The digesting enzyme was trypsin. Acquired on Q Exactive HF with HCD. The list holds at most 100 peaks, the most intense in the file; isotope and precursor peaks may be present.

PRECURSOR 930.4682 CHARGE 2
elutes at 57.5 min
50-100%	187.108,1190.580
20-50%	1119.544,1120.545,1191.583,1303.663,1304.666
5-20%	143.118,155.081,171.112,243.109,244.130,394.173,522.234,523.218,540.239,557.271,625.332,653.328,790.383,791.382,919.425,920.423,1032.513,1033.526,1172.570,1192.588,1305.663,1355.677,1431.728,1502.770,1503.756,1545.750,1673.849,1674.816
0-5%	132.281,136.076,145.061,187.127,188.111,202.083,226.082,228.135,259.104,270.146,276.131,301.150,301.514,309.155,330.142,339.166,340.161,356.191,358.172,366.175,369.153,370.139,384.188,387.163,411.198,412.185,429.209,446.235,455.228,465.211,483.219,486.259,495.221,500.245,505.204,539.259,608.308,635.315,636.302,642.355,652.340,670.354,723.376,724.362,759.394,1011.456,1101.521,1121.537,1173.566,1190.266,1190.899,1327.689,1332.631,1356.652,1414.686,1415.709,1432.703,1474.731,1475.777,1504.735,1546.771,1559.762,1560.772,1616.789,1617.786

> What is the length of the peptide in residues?
Number of residues: 19.

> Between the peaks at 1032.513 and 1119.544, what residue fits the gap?
The interval measures 87.031 and matches serine (S), residue mass 87.032.

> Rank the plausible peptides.
GLGSNQIASLEREFGGGPA, 99%

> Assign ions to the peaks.
y12+ at 1190.580, y2+ at 187.108, y11+ at 1119.544, y12+ M+1 at 1191.583, y13+ at 1303.663, y11+ M+1 at 1120.545, y13+ M+1 at 1304.666, y10+ at 1032.513, y9+ at 919.425, b6-NH3+ at 540.239, y3+ at 244.130, y8+ at 790.383, y12+ M+2 at 1192.588, y14+ at 1431.728, internal-NQ at 243.109, b14+ at 1502.770, a2+ at 143.118, b17+ at 1673.849, b7-NH3+ at 653.328, y9+ M+1 at 920.423, internal-GP at 155.081, y8+ M+1 at 791.382, b2+ at 171.112, y15+ at 1545.750, y13+ M+2 at 1305.663, b6+ at 557.271, y12-H2O+ at 1172.570, b13+ at 1355.677, b5-NH3+ at 412.185, y5+ at 358.172, y14-NH3+ at 1414.686, y12-H2O+ M+1 at 1173.566, internal-GSNQ at 387.163, b3+ at 228.135, b5-H2O+ at 411.198, b6-H2O+ at 539.259, b7+ at 670.354, b5+ at 429.209, b16+ at 1616.789, a13+ at 1327.689, b15+ at 1559.762, y11-H2O+ at 1101.521, internal-NQI at 356.191, internal-GSN at 259.104, y4+ at 301.150, b16+ M+1 at 1617.786, y13++ at 652.340, internal-GS at 145.061, y2+ M+1 at 188.111, internal-SNQ at 330.142, a7+ at 642.355, b8-H2O+ at 723.376, b8-NH3+ at 724.362, b15+ M+1 at 1560.772, internal-SN at 202.083

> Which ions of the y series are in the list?
y2, y3, y4, y5, y8, y9, y10, y11, y12, y13, y14 and y15.

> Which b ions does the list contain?
b2, b3, b5, b6, b7, b13, b14, b15, b16 and b17.